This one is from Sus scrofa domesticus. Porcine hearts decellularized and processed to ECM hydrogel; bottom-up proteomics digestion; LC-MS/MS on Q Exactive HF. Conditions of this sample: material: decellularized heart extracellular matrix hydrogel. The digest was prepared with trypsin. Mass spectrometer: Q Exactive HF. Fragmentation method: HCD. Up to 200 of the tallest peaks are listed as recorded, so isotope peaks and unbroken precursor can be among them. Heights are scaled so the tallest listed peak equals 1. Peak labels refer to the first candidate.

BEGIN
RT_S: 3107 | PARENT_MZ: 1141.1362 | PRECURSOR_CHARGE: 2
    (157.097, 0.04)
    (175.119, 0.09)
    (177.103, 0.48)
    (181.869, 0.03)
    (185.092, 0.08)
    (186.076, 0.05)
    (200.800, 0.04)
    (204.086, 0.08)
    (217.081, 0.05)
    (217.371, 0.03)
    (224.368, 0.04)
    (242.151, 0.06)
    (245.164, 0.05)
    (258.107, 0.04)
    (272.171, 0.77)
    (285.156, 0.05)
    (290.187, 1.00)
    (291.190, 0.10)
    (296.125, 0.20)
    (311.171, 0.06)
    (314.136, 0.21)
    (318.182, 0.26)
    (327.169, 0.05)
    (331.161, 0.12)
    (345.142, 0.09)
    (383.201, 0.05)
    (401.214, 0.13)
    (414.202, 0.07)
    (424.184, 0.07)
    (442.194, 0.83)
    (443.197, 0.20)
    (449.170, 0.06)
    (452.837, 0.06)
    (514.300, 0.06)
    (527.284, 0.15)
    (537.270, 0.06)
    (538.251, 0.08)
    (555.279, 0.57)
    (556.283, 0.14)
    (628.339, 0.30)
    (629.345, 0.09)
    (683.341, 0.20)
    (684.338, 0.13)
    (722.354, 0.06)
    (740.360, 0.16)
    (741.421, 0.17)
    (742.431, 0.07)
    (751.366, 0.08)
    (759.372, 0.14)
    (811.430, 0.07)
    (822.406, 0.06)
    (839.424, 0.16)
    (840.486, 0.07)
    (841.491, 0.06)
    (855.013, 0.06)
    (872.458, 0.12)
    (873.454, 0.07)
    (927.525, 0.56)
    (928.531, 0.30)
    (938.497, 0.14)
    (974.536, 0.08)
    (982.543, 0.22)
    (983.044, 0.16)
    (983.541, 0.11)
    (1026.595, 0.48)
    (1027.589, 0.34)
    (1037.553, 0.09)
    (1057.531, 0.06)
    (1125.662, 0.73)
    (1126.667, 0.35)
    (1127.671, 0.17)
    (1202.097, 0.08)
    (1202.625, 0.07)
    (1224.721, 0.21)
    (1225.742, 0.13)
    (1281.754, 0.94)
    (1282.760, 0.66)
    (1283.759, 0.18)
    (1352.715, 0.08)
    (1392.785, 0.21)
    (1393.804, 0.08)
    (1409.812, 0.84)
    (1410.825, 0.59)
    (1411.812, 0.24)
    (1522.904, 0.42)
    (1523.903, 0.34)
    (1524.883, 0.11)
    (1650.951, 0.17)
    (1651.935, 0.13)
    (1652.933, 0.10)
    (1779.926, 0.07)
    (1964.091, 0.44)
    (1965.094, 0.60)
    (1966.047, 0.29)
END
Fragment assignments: 175.12 y1, 272.17 y2, 401.21 y3, 514.30 y4, 628.34 y5, 741.42 y6, 840.49 y7, 927.53 y8, 1026.60 y9, 1125.66 y10, 1224.72 y11, 1281.75 y12, 1409.81 y13, 1522.90 y14, 1650.95 y15, 1964.09 y18, 982.54 y18 2+, 318.18 b2, 759.37 b6, 872.46 b7, 1057.53 b9, 383.20 y3-H2O, 1392.79 y13-NH3, 177.10 a1, 290.19 a2, 157.10 internal-GV, 185.09 internal-PS, 217.08 internal-SE, 242.15 internal-QI, 258.11 internal-EQ, 285.16 internal-QGV, 296.13 internal-PSE-H2O, 314.14 internal-PSE, 345.14 internal-SEQ, 442.19 internal-PSEQ, 555.28 internal-PSEQI, 291.19 a2 iso1, 443.20 internal-PSEQ iso1, 556.28 internal-PSEQI iso1, 629.35 y5 iso1, 742.43 y6 iso1, 841.49 y7 iso1, 873.45 b7 iso1, 928.53 y8 iso1, 983.04 y18 2+ iso1, 983.54 y18 2+ iso2, 1126.67 y10 iso1, 1127.67 y10 iso2, 1282.76 y12 iso1, 1283.76 y12 iso2, 1410.83 y13 iso1, 1523.90 y14 iso1, 1965.09 y18 iso1
Proposed peptide: [Carbamidomethyl]-FLPSEQIQGVVVSVINLEPR
Confidence: likely, 70%